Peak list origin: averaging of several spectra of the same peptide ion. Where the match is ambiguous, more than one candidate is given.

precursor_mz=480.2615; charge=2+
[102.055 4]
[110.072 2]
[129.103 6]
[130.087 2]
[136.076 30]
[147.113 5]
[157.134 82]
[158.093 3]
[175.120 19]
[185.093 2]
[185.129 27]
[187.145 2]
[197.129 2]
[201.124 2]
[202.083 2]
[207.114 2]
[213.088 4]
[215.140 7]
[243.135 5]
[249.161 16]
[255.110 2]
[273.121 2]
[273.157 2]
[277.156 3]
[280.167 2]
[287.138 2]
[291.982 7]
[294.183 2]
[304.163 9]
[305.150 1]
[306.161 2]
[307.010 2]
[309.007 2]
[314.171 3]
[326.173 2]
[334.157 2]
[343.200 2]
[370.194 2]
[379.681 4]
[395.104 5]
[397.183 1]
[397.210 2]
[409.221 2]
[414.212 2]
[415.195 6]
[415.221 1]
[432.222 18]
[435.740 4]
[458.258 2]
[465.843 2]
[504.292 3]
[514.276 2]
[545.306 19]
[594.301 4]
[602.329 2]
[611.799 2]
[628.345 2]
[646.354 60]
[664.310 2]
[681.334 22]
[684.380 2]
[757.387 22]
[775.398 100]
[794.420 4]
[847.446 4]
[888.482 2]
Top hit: ALETLQER, probability 99%
Modified residues: none; Formula: C40H70N12O15; Share of listed intensity explained: 71%
Ion assignments: 175.120 = y(1)+, 304.163 = y(2)+, 432.222 = y(3)+, 545.306 = y(4)+, 273.157 = y(4)++, 646.354 = y(5)+, 775.398 = y(6)+, 888.482 = y(7)+, 185.129 = b(2)+, 314.171 = b(3)+, 415.221 = b(4)+, 158.093 = y(1)-NH3+, 287.138 = y(2)-NH3+, 414.212 = y(3)-H2O+, 415.195 = y(3)-NH3+, 628.345 = y(5)-H2O+, 757.387 = y(6)-H2O+, 435.740 = y(7)-H2O++, 397.210 = b(4)-H2O+, 157.134 = a(2)+, 187.145 = internal TL-CO, 197.129 = internal TL-H2O, 215.140 = internal TL, 243.135 = internal LE, 343.200 = internal TLQ, 102.055 = imm E

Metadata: Species of origin: Homo sapiens. Fragmentation = HCD.